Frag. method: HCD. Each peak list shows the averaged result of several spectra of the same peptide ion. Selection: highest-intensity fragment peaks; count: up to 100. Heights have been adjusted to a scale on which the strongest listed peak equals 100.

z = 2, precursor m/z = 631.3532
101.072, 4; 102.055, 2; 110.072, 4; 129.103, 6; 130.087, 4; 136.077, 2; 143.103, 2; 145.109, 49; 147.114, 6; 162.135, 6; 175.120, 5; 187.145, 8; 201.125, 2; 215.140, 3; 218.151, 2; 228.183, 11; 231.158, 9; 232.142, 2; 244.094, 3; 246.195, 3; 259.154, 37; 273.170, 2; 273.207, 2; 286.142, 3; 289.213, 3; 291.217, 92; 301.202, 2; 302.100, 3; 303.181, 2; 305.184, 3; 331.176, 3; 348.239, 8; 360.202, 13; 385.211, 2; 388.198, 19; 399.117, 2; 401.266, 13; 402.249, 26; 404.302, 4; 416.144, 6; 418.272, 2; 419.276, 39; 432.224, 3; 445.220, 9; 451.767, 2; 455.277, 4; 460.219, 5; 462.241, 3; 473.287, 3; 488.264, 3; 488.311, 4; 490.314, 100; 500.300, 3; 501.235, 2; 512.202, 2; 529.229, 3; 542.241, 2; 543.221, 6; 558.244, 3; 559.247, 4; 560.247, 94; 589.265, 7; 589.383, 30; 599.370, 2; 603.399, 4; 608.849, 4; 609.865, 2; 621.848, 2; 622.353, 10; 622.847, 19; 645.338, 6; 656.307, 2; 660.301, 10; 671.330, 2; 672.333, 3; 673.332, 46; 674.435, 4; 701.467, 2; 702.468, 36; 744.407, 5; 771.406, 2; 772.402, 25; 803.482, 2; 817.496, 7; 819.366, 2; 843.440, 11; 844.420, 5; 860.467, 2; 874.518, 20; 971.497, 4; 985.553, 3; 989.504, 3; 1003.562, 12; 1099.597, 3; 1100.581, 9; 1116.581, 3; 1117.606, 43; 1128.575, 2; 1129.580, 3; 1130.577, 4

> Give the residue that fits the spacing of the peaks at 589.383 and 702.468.
The observed gap, 113.085, agrees with the residue mass of leucine or isoleucine (L/I), 113.084.

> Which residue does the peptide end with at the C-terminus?
That is lysine (K).

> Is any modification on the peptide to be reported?
Yes. On the peptide: an iTRAQ 4-plex tag on the N-terminus and an iTRAQ 4-plex tag on K9.

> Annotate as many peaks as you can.
291.217 = y1 +K(itraq4), 419.276 = y2 +Q, 490.314 = y3 +A, 589.383 = y4 +V, 702.468 = y5 +L, 817.496 = y6 +D, 874.518 = y7 +G, 1003.562 = y8 +E, 259.154 = b1 +(itraq4)-N, 388.198 = b2 +E, 445.220 = b3 +G, 560.247 = b4 +D, 673.332 = b5 +L, 772.402 = b6 +V, 843.440 = b7 +A, 971.497 = b8 +Q, 273.207 = y1-H2O, 401.266 = y2-H2O, 402.249 = y2-NH3, 473.287 = y3-NH3, 985.553 = y8-H2O, 542.241 = b4-H2O, 543.221 = b4-NH3, 656.307 = b5-NH3, 231.158 = a1, 360.202 = a2, 645.338 = a5, 744.407 = a6, 622.353 = precursor-H2O^2, 622.847 = precursor-NH3^2, 286.142 = int GDL, 302.100 = int EGD, 385.211 = int GDLV, 101.072 = imm Q, 102.055 = imm E, 145.109 = intact tag

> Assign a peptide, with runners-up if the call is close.
(itraq4)-NEGDLVAQK(itraq4)
Confidence in the match: firm, 99%

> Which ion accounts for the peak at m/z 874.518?
You are looking at y7 at m/z 874.518, which corresponds to the last 7 residues (GDLVAQK), charge 1+.